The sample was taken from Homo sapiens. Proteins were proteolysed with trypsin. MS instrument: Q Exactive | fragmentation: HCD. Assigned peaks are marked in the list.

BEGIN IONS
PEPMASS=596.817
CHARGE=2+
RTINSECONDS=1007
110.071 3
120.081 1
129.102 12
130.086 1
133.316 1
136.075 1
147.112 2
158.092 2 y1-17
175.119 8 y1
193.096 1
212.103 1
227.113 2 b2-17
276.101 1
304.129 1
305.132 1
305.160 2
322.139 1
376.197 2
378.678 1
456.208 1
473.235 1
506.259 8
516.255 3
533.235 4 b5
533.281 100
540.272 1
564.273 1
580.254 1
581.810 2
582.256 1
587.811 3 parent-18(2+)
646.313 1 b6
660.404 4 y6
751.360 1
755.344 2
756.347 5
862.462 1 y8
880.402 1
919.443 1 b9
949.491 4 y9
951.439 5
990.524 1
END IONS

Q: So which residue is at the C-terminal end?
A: That is arginine (R).

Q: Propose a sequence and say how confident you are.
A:
1. SRSSDIVSSVR (99%)

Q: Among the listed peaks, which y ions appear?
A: y1, y6, y8 and y9.

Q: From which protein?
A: GTPase-activating protein and VPS9 domain-containing protein 1 (GAPVD1, Q14C86), residues 900 to 910.

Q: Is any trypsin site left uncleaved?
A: 1: after R2.

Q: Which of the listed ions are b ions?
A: b5, b6 and b9.